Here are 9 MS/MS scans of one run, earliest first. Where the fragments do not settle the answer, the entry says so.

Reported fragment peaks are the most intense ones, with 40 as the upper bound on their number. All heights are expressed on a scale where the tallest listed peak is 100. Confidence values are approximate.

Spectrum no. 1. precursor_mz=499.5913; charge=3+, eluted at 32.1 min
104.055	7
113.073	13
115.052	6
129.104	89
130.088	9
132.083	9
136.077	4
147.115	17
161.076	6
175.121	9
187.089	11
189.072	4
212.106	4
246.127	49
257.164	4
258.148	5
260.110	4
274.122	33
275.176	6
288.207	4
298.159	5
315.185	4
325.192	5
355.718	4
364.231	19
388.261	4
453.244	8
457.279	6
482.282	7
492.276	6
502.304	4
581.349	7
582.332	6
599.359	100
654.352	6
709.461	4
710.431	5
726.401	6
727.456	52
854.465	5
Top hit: not identified

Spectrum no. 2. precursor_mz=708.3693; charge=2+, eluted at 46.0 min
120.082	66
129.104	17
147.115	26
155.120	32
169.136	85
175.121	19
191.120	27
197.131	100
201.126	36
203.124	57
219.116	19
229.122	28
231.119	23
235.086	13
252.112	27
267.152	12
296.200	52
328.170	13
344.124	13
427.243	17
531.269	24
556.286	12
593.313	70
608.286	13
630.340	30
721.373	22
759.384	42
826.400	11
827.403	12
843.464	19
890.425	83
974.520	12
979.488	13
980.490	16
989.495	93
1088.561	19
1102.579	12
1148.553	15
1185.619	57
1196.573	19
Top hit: VMPVVMEVNQNR
Confidence: 0.99
Peak annotations:
internal PV 197.131
y8+ 989.495
internal PV-CO 169.136
y7+ 890.425
y10++ 593.313
a2+ 203.124
y10+ 1185.619
internal PVV 296.200
y6+ 759.384
internal EV-CO 201.126
y5+ 630.340
internal EV 229.122
y4+ 531.269
b2+ 231.119
y1+ 175.121
y9+ 1088.561
b4+ 427.243
b3+ 328.170
internal PVVME 556.286

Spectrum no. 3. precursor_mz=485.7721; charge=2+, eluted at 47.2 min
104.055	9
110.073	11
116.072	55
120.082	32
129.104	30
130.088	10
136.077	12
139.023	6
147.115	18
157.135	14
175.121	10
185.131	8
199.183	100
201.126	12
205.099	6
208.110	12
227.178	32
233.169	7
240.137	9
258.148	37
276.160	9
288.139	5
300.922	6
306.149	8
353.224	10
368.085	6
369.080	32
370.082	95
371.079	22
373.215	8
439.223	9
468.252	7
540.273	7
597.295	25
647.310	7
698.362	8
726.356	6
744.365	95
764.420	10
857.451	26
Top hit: ILFGTYT(fo)K
Confidence: 0.90
Peak annotations:
a2+ 199.183
y6+ 744.365
y2-H2O+ 258.148
immonium F 120.082
b2+ 227.178
y1-H2O+ 129.104
y7+ 857.451
y5+ 597.295
y1+ 147.115
immonium Y 136.077
y1-NH3+ 130.088
y2+ 276.160
y3+ 439.223
internal FGT 306.149
y4+ 540.273
y6-H2O+ 726.356
internal FG 205.099
internal FGT-H2O 288.139

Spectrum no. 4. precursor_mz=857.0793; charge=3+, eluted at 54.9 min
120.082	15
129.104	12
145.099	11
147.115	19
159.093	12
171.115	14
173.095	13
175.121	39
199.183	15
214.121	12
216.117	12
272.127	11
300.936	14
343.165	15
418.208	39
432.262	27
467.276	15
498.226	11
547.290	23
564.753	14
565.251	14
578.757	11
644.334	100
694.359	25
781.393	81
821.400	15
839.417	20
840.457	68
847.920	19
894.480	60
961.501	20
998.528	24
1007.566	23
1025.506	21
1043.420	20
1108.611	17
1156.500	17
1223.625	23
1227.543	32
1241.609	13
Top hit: VADMGHMDWLAVGDAGTPVPEGVDK selected as M+2
Confidence: 0.90
Peak annotations:
y6+ 644.334
y8+ 840.457
b11+ 1227.543
y10+ 998.528
b9+ 1043.420
y1+ 147.115
b10+ 1156.500
internal AVGD 343.165
b2+ 171.115
y13+ 1241.609
y1-H2O+ 129.104
immonium W 159.093
internal PEGVD 498.226
internal VGD 272.127
b10++ 578.757

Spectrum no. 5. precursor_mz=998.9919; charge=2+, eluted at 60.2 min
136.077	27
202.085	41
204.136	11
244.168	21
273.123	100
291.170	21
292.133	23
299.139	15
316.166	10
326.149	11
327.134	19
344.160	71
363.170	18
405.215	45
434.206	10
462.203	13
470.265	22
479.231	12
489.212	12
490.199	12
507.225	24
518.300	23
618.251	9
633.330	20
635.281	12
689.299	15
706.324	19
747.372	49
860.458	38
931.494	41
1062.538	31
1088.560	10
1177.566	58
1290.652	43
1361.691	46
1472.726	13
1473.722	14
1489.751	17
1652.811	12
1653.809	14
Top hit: SNAAYQALDMAINDINSGK selected as M+1
Confidence: 0.99
Peak annotations:
b3+ 273.123
b4+ 344.160
y11+ 1177.566
y7+ 747.372
y13+ 1361.691
y4+ 405.215
y12+ 1290.652
y9+ 931.494
b2+ 202.085
y8+ 860.458
y10+ 1062.538
immonium Y 136.077
b5+ 507.225
internal YQ 292.133
y5+ 518.300
y3+ 291.170
y6+ 633.330
b4-NH3+ 327.134
b7+ 706.324
internal AYQ 363.170
y14+ 1489.751
b7-NH3+ 689.299
y14-NH3+ M+1 1473.722
y15+ M+1 1653.809
y14-NH3+ 1472.726
a5+ 479.231
y15+ 1652.811
b5-H2O+ 489.212
b5-NH3+ 490.199
b6+ 635.281
b4-H2O+ 326.149
y2+ 204.136
internal AAYQ 434.206
a4+ 316.166

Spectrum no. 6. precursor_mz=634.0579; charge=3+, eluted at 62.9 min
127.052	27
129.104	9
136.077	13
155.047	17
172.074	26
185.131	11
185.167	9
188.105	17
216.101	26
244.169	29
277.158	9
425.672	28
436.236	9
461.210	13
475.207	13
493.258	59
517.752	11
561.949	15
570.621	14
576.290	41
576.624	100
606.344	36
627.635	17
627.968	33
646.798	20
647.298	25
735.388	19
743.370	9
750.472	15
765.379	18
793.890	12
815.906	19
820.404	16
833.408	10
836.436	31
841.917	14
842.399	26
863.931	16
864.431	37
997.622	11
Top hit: unknown

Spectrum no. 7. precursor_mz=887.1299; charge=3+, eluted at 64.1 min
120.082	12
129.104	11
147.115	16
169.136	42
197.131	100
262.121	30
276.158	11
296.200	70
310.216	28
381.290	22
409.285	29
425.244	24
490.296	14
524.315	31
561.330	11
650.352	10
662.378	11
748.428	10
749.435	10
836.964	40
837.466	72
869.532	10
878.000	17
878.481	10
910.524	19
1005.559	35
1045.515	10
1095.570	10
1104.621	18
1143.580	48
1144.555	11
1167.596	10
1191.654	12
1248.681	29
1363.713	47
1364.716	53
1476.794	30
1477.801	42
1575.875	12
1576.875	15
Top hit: IGGPSGGLMFTLQMYDQLTGDKLSK selected as M+2
Confidence: 0.35
Peak annotations:
y1+ 147.115
immonium F 120.082
y7+ M+1 749.435
y7+ 748.428

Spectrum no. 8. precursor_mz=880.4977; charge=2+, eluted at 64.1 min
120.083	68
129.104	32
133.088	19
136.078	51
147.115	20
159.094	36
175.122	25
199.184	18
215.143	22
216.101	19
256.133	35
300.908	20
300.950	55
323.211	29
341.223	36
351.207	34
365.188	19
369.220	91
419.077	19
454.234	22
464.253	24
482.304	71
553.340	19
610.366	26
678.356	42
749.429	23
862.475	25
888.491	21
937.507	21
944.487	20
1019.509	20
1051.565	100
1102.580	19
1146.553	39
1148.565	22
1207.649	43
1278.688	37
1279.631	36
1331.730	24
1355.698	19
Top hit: (+26)-AGTILAGVPIYAMTDLK
Confidence: 0.85
Peak annotations:
y9+ 1051.565
b4+ 369.220
b5+ 482.304
immonium Y 136.078
y11+ 1207.649
y6+ 678.356
y12+ 1278.688
a4+ 341.223
b3+ 256.133
b4-H2O+ 351.207
y1-H2O+ 129.104
b7+ 610.366
internal TI 215.143
y1+ 147.115
b6+ 553.340

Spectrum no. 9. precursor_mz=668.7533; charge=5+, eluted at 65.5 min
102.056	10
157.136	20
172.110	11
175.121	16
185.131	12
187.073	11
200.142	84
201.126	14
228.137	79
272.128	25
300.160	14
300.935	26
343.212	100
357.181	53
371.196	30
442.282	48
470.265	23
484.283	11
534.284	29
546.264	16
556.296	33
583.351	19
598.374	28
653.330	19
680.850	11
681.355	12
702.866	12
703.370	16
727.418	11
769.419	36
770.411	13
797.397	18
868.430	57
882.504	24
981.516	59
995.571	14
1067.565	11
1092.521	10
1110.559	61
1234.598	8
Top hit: VGDVVIGELLAIDNDNQAVVGLPTGEEGVVPAR plus an aluminium ion in place of three protons (+23.958 Da), site not determined
Confidence: 0.40
Peak annotations:
y3+ 343.212
y4+ 442.282
b8+ 769.419
b4+ 371.196
y6+ 598.374
b3+ 272.128
b9+ 882.504
b5+ 470.265
b6+ 583.351
y13++ 653.330
y1+ 175.121
y14++ M+1 703.370
internal IGE 300.160
y14++ 702.866
y7+ 727.418
y3++ 172.110
immonium E 102.056

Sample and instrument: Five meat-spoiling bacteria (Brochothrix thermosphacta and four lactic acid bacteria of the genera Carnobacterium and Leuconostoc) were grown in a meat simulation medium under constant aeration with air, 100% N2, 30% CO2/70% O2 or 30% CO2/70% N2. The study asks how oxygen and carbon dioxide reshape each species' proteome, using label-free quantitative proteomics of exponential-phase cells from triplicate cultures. Sample details: material: bacterial cells; medium: meat simulation medium; time: exponential growth phase. Digestion: trypsin. Data were collected with HCD fragmentation on Q Exactive HF-X.